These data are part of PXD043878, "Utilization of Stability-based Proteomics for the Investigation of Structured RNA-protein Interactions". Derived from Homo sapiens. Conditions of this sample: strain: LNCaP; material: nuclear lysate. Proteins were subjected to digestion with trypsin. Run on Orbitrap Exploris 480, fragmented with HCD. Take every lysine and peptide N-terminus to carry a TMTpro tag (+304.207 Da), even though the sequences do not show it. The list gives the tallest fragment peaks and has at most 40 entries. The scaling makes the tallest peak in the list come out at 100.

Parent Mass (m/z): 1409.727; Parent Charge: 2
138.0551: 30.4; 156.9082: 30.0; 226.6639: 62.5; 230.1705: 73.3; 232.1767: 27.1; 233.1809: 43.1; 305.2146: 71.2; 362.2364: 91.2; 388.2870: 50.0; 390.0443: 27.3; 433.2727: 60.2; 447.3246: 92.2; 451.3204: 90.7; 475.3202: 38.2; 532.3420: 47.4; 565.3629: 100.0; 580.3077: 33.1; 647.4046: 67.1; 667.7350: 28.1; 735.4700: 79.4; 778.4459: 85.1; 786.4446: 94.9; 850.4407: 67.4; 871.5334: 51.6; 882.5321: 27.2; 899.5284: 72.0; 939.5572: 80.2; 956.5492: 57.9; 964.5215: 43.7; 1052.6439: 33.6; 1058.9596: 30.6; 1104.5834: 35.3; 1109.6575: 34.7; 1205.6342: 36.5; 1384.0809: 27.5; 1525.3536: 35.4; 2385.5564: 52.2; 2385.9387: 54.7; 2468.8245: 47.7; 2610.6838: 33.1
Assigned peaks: 451.3204 [y1+ +K], 565.3629 [y2+ +N], 735.4700 [y4+ +GI], 882.5321 [y5+ +F], 939.5572 [y6+ +G], 1052.6439 [y7+ +I], 1109.6575 [y8+ +G], 362.2364 [b1+ +G], 475.3202 [b2+ +I], 532.3420 [b3+ +G], 850.4407 [b6+ +M(+15.99)GN], 786.4446 [b6-CH4SO+], 899.5284 [b7-CH4SO+], 956.5492 [b8-CH4SO+], 447.3246 [a2+], 305.2146 [whole tag]
Likeliest peptide: GIGM(+15.99)GNIGPAGM(+15.99)GMEGIGFGINK
Estimated confidence: weak, 60%
Other possibilities: GIGM(+15.99)GNIGPAGMGM(+15.99)EGIGFGINK, weak, 40%
Same sequence; the site is what is uncertain.
Source protein: Heterogeneous nuclear ribonucleoprotein M (HNRNPM, P52272); Residues: 323-345